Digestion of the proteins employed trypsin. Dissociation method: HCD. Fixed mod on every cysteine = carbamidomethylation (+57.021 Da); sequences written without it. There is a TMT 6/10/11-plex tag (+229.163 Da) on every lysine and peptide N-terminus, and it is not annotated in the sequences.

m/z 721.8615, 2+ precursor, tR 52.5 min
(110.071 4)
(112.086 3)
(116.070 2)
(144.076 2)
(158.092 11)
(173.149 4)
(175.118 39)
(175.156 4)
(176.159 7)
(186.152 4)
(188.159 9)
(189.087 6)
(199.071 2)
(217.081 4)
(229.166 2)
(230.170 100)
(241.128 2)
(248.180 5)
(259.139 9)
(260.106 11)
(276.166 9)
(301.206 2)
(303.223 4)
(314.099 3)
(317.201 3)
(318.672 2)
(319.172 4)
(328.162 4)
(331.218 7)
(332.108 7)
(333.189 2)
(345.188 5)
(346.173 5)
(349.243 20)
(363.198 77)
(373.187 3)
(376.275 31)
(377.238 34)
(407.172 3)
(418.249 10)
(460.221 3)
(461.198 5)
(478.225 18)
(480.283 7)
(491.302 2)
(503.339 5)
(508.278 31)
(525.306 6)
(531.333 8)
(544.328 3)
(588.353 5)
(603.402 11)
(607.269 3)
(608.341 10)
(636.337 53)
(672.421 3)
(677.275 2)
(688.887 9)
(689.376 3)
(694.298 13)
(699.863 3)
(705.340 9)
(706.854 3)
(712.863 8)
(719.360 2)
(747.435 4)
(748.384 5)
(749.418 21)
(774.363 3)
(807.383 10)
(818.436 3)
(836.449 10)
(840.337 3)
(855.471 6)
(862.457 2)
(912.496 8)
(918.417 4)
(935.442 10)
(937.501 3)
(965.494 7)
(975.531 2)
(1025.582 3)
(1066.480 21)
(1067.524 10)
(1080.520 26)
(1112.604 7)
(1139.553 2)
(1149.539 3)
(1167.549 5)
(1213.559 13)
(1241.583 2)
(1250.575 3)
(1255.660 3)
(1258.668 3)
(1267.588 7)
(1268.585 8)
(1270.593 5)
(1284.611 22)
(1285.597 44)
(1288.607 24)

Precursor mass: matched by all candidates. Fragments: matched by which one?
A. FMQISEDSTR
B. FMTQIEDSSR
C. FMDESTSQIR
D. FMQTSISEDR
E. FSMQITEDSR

A, sequence FMQISEDSTR. Matched b and y fragment ions: 17 for A, 6 for B, 6 for C, 9 for D and 7 for E.

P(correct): 99%
Identified fragments: [(112.086, "immonium R-17"), (158.092, "y1-17"), (175.118, "y1"), (189.087, "internal ST"), (199.071, "internal SE-18"), (217.081, "internal SE"), (230.170, "intact tag"), (259.139, "y2-17"), (260.106, "internal MQ"), (276.166, "y2"), (314.099, "internal SED-18"), (332.108, "internal SED"), (345.188, "y3-18"), (346.173, "y3-17"), (349.243, "a1"), (363.198, "y3"), (373.187, "internal MQI"), (377.238, "b1"), (460.221, "internal MQIS"), (461.198, "y4-17"), (478.225, "y4"), (480.283, "a2"), (508.278, "b2"), (607.269, "y5"), (608.341, "a3"), (636.337, "b3"), (677.275, "y6-17"), (694.298, "y6"), (749.418, "b4"), (807.383, "y7"), (818.436, "b5-18"), (836.449, "b5"), (918.417, "y8-17"), (935.442, "y8"), (937.501, "a6"), (965.494, "b6"), (1066.480, "y9"), (1080.520, "b7"), (1139.553, "a8"), (1149.539, "b8-18"), (1167.549, "b8")]